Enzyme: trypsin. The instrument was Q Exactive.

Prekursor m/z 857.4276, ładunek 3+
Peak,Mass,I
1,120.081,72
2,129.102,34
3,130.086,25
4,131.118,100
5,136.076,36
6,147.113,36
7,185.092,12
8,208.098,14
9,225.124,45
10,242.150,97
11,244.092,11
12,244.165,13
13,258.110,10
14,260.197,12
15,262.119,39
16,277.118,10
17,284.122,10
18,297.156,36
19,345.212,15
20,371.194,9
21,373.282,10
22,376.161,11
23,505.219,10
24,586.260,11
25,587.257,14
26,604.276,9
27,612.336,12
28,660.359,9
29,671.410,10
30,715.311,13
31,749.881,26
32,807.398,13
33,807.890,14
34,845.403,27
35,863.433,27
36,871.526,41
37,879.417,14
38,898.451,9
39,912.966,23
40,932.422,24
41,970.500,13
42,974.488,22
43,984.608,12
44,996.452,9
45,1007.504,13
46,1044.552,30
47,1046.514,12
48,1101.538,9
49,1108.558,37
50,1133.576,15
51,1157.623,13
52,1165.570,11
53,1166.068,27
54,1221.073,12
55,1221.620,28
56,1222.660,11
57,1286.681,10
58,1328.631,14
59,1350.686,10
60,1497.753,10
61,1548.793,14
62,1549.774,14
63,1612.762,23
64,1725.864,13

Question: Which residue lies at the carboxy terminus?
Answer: K, lysine.

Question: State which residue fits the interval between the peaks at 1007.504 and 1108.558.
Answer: They sit 101.054 apart, and that matches threonine (T) (residue mass 101.048).

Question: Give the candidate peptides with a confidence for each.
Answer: LQENFNVLDFEITKEDM(ox)DLIK (99%)

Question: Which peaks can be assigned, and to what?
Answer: b(2) at 242.150, imm(F) at 120.081, b(2)-NH3 at 225.124, y(9) at 1108.558, y(1) at 147.113, y(1)-H2O at 129.102, y(9)-CH4SO at 1044.552, y(10) at 1221.620, b(7) at 845.403, y(14)++ at 863.433, y(1)-NH3 at 130.086, y(15)++ at 912.966, y(13) at 1612.762, y(7) at 879.417, y(14) at 1725.864, y(8) at 1007.504, y(2) at 260.197, int NFN at 376.161, y(11) at 1350.686, y(12) at 1497.753, y(3) at 373.282, y(11)-CH4SO at 1286.681, b(3) at 371.194
Probably mixed in: TTLPAQPGIALSTGNYIVTVGIGTPK, 3+, precursor 857.15. Ions: y(2) at 244.165, y(3) at 345.212, b(6) at 612.336, y(7) at 671.410, y(9) at 871.526, y(10) at 984.608